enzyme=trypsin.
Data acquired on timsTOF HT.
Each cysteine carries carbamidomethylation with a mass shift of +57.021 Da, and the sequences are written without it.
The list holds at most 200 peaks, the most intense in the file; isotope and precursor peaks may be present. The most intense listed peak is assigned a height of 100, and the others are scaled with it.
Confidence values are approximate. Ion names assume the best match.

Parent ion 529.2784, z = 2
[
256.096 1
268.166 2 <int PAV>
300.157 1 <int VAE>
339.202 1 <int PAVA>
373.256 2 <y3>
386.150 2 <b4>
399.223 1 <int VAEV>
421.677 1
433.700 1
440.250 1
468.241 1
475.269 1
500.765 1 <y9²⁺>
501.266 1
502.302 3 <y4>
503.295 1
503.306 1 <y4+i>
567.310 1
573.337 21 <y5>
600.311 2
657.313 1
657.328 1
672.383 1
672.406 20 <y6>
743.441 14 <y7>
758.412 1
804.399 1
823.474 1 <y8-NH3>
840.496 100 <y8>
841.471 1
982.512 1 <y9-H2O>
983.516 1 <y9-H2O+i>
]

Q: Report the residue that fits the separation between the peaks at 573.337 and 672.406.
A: The residue matching the gap of 99.069 is valine (V), residue mass 99.068.

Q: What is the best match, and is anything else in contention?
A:
  GCPAVAEVVR (confident, 99%)

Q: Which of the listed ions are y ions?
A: y3, y4, y5, y6, y7, y8 and y9.

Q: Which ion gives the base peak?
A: That peak, m/z 840.496, is y8: the last 8 residues (PAVAEVVR), charge 1+.

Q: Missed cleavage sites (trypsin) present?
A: None.

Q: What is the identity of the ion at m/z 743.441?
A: m/z 743.441 is due to y7, that is, the last 7 residues (AVAEVVR), charge 1+.